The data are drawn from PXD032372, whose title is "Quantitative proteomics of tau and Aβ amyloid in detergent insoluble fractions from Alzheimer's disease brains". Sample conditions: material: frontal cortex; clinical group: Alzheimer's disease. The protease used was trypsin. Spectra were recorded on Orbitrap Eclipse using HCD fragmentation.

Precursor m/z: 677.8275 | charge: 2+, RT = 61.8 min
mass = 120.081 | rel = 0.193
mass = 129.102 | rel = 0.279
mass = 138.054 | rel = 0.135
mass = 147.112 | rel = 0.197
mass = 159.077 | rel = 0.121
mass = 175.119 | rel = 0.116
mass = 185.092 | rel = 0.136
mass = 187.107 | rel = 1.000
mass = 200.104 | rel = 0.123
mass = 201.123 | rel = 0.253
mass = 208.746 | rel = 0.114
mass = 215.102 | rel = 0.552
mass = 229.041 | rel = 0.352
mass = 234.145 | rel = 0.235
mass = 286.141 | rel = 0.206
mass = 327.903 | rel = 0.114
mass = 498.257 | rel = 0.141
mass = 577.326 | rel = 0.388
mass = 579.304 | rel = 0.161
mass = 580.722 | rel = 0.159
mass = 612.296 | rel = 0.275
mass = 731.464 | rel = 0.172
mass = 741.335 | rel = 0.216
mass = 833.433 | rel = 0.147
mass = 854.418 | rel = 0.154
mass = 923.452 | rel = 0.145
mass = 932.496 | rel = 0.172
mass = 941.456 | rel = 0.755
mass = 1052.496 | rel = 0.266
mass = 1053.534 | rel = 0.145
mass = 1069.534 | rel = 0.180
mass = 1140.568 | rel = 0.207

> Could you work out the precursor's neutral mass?
The value is 1353.640 Da, the product of (m/z − 1.00728) and 2.

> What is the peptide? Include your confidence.
DVAQSLENYTSK
Probability correct: 99%
Other candidates: none in contention

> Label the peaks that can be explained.
129.102 y1-H2O; 147.112 y1; 187.107 a2; 200.104 internal AQ; 201.123 internal SL; 215.102 b2; 234.145 y2; 286.141 b3; 498.257 y4; 612.296 y5; 741.335 y6; 854.418 y7; 923.452 y8-H2O; 941.456 y8; 1052.496 y9-NH3; 1069.534 y9; 1140.568 y10

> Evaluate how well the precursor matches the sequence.
Computed m/z 677.8279, giving -0.6 ppm error.

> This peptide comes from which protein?
Trafficking protein particle complex subunit 9 (TRAPPC9, Q96Q05), residues 502 to 513.